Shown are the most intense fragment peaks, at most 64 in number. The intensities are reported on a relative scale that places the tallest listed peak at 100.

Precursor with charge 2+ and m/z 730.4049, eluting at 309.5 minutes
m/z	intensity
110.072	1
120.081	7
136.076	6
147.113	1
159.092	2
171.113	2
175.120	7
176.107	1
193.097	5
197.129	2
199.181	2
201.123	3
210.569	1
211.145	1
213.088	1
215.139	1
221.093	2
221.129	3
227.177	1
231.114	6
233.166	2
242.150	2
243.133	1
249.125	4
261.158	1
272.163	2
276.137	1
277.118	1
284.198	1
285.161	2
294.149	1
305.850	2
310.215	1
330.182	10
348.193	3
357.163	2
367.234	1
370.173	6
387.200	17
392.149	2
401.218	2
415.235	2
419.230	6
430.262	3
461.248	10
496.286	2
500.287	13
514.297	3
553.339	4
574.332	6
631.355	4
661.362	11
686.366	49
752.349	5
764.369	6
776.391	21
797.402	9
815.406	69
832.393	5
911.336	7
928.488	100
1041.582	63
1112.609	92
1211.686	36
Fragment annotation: 175.120 y(1) +R, 387.200 y(3) +PD, 500.287 y(4) +L, 686.366 y(5) +W, 815.406 y(6) +E, 928.488 y(7) +L, 1041.582 y(8) +L, 1112.609 y(9) +A, 1211.686 y(10) +V, 249.125 b(2) +FT, 348.193 b(3) +V, 419.230 b(4) +A, 370.173 y(3)-NH3, 797.402 y(6)-H2O, 231.114 b(2)-H2O, 330.182 b(3)-H2O, 401.218 b(4)-H2O, 514.297 b(5)-H2O, 221.129 a(2), 171.113 internal-VA, 199.181 internal-LL-CO, 201.123 internal-TV, 211.145 internal-LP, 213.088 internal-PD, 215.139 internal-LE-CO, 227.177 internal-LL, 243.133 internal-LE, 272.163 internal-TVA, 284.198 internal-VAL, 120.081 imm(F), 159.092 imm(W)
Match: FTVALLEWLPDR
Assignment confidence: almost certain, 99%
Calculated monoisotopic mass: 1458.7871 Da | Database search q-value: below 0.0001

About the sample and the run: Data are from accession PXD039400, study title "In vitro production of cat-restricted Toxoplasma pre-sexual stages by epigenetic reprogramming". The study's record names Homo sapiens and Toxoplasma gondii RH. Experimental condition: strain: RH AP2XII-1 mAID / AP2XI-2 mAID; material: infected human foreskin fibroblast cells; genotype: AP2XII-1 and AP2XI-2 conditional double knockdown (auxin-inducible degron); treatment: indole-3-acetic acid (AP2 depletion); time: 48 h; medium: DMEM with 10% fetal bovine serum. Digest: trypsin. The mass spectrometer was Q Exactive HF.